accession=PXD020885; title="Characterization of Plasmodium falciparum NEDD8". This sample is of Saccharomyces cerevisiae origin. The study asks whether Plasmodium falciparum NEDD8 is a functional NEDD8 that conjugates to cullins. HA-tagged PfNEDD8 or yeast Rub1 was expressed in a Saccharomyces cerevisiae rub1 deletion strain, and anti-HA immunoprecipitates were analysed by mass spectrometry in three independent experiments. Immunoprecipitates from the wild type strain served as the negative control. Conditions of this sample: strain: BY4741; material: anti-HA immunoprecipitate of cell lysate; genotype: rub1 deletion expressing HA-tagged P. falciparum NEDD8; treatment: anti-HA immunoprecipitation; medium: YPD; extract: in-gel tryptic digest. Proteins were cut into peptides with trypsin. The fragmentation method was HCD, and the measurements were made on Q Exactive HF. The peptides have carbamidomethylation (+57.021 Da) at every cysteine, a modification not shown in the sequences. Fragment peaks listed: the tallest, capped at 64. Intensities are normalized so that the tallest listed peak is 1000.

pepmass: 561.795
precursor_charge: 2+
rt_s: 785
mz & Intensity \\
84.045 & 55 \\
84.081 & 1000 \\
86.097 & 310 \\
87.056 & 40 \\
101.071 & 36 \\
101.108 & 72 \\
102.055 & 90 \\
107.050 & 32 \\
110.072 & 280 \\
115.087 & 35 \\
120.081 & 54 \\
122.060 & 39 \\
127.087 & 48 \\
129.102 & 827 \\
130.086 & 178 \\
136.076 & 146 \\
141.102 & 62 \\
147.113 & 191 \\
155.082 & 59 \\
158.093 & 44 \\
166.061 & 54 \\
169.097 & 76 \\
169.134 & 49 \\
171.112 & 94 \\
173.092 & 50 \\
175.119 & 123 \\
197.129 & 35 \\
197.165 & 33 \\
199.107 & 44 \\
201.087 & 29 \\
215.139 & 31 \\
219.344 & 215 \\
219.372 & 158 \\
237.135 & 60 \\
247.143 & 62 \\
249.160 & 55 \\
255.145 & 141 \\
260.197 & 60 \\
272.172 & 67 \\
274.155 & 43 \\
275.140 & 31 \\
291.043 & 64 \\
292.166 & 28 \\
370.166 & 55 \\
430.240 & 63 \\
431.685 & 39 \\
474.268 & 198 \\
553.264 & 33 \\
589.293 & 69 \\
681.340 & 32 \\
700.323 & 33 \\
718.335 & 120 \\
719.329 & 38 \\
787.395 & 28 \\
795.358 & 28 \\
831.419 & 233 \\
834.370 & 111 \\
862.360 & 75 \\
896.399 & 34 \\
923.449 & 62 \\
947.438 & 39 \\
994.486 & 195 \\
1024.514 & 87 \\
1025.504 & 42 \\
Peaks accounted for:
  175.119 y1
  272.172 y2
  474.268 y4
  589.293 y5
  718.335 y6
  831.419 y7
  994.486 y8
  292.166 b2
  158.093 y1-NH3
  255.145 y2-NH3
  700.323 y6-H2O
  274.155 b2-H2O
  275.140 b2-NH3
  101.108 a1
  84.045 imm(E-H2O)
  84.081 imm(K-NH3)
  86.097 imm(L/I)
  102.055 imm(E)
  136.076 imm(Y)
Candidate: KYLEDTTPR (confidence 0.99)
Molecular formula: C49H79N13O17
Theoretical neutral mass: 1121.5717 Da
Intensity explained: 44%
Source protein: Glutamine--tRNA ligase (GLN4, P13188)
Protein positions: 561-569
Stretches of unproven order: none